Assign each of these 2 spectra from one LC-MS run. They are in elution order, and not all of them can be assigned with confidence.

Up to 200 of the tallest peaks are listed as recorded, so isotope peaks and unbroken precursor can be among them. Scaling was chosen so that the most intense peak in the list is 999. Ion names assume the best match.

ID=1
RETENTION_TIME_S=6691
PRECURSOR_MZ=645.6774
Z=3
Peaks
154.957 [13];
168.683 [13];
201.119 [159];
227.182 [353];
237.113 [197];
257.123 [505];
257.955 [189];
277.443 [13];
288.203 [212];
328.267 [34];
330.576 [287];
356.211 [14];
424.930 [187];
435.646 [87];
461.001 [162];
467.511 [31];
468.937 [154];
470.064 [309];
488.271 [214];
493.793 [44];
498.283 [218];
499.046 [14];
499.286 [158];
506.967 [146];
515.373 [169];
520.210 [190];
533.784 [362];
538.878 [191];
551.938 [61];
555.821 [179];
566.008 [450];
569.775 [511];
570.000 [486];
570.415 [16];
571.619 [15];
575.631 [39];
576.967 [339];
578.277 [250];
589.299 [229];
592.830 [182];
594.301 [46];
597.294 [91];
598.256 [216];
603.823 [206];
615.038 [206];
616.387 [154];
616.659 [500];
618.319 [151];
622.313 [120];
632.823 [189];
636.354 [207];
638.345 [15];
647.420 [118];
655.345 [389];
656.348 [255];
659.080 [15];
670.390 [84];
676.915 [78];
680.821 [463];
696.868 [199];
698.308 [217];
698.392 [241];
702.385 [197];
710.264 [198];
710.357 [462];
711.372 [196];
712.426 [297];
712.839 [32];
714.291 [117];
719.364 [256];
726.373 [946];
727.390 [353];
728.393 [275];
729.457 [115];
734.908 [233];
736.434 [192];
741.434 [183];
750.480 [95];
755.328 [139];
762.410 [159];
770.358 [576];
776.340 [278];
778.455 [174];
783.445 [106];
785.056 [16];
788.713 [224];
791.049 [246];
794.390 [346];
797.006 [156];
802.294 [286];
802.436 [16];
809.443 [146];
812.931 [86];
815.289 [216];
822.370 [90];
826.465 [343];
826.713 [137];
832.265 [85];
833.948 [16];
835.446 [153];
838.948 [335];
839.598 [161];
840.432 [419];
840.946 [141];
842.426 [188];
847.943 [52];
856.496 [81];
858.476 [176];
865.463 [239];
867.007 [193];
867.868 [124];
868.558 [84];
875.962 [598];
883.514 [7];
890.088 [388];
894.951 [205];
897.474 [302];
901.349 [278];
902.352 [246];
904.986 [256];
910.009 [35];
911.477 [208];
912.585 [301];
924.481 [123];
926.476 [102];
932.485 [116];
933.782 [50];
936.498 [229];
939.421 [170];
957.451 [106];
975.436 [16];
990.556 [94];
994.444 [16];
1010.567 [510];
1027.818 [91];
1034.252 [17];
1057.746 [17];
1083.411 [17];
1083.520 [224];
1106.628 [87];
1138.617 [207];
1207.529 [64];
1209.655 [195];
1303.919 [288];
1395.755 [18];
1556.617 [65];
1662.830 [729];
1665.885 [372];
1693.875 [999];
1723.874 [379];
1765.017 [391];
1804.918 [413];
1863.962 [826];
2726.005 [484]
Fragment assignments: none made
Peptide matches: no reliable match
Precursor neutral mass: 1934.010 Da

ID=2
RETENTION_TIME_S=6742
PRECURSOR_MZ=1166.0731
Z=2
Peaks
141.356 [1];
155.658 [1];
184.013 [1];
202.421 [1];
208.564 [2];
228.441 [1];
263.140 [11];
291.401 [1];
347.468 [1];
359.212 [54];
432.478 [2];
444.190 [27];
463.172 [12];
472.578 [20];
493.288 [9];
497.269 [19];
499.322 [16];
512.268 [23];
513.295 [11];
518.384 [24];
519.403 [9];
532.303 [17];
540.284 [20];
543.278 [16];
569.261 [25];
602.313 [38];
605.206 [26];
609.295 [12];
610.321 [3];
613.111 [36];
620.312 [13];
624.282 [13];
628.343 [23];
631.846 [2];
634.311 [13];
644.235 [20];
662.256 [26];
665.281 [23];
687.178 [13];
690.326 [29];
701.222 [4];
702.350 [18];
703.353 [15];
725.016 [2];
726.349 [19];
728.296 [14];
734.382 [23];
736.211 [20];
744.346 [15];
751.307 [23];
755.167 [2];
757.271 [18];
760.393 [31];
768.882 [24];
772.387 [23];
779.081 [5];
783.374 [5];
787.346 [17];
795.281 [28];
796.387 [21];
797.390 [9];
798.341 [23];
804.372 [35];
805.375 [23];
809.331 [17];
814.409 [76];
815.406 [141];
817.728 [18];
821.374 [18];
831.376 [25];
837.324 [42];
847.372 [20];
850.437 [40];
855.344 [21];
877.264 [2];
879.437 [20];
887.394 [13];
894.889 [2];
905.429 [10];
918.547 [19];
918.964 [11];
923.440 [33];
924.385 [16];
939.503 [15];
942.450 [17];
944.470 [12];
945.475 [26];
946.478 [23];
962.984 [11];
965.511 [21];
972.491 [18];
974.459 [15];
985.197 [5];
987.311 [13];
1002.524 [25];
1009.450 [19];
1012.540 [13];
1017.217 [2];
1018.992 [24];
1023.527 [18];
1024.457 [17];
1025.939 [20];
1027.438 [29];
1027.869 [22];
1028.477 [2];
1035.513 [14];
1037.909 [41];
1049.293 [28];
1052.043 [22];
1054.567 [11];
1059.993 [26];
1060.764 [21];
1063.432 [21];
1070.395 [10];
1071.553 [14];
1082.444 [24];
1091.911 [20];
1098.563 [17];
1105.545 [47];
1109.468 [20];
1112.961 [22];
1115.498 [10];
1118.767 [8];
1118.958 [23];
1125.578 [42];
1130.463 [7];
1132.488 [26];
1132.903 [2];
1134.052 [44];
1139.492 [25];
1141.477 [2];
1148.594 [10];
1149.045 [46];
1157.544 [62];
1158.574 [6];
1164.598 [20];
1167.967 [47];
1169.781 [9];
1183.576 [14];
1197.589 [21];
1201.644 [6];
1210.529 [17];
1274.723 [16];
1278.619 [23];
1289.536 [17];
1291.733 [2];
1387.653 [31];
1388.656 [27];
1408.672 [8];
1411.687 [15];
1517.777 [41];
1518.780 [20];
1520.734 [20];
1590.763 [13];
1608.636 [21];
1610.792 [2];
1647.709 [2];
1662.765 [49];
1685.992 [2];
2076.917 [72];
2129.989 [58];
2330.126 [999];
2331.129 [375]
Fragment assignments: none made
Peptide matches: no reliable match
Precursor neutral mass: 2330.132 Da

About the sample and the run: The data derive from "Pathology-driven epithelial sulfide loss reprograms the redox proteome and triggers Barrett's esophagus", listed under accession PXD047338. The sample comes from Homo sapiens. Sample details: material: esophageal biopsy. Protein cleavage by trypsin. MS instrument: timsTOF Pro 2.